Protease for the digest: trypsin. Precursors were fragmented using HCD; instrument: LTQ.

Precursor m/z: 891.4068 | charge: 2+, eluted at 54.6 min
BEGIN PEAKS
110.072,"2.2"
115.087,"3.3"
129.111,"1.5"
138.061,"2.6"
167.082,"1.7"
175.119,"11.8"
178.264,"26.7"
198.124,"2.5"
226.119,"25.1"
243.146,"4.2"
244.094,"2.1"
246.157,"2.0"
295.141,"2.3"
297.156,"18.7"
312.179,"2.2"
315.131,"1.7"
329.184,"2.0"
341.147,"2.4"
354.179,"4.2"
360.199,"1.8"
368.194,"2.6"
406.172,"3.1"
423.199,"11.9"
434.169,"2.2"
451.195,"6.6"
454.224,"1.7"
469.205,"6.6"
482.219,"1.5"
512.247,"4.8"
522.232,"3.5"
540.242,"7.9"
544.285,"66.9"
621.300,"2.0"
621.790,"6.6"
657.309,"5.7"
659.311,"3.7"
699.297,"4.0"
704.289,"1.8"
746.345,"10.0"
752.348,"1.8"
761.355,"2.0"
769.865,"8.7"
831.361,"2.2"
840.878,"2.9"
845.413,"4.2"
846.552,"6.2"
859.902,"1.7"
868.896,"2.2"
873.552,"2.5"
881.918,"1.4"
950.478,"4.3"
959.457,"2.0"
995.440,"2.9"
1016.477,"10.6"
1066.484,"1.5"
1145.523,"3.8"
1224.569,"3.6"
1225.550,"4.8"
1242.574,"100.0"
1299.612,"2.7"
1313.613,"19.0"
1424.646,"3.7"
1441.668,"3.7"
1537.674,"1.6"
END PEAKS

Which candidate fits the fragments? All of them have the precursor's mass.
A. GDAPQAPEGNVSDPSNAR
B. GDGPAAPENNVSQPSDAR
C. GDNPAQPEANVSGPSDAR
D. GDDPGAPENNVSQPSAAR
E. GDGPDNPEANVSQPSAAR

A

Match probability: 0.99
What each peak is: 175.12 is y1 | 246.16 is y2 | 360.20 is y3 | 544.29 is y5 | 659.31 is y6 | 746.35 is y7 | 845.41 is y8 | 959.46 is y9 | 1016.48 is y10 | 1145.52 is y11 | 1242.57 is y12 | 621.79 is y12++ | 1313.61 is y13 | 657.31 is y13++ | 1441.67 is y14 | 769.87 is y15++ | 244.09 is b3 | 341.15 is b4 | 469.21 is b5 | 540.24 is b6 | 1224.57 is y12-H2O | 1225.55 is y12-NH3 | 1424.65 is y14-NH3 | 761.36 is y15-NH3++ | 451.20 is b5-H2O | 522.23 is b6-H2O | 512.25 is a6 | 198.12 is int PQ-CO | 226.12 is int PQ | 297.16 is int APQ | 368.19 is int APQA